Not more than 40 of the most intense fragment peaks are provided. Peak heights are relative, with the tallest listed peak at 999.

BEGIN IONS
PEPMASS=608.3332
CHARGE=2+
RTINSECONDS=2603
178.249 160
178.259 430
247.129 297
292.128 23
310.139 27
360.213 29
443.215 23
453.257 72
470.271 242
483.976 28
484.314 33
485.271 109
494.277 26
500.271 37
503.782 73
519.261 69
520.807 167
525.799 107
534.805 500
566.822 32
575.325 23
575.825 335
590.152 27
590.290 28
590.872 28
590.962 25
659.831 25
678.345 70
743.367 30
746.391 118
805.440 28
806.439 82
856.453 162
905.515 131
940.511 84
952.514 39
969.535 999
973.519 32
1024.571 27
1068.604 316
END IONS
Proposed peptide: KNAGVEGSLIVE (99%)
PTMs: none
Elemental formula: C52H90N14O19
Precursor mass error: +1.0 ppm
Explained intensity: 59%
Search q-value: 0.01
Precursor neutral mass: 1214.652 Da
Order not shown by the fragments: K1-N2, A3-V5, E6-S8
Peak annotations:
247.129 → y2
360.213 → y3
746.391 → y7
973.519 → y10
470.271 → b5
743.367 → b8
856.453 → b9
969.535 → b10
485.271 → b10++
1068.604 → b11
534.805 → b11++
952.514 → b10-NH3
525.799 → b11-H2O++

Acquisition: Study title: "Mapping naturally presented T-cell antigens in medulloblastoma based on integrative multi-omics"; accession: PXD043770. Sample organism: Homo sapiens. Experimental condition: material: brain tumor tissue; clinical group: medulloblastoma; extract: HLA class I immunoprecipitation (W6/32). The peptides went into the measurement without being digested by a protease. Spectra from Orbitrap Fusion Lumos, fragmentation method CID.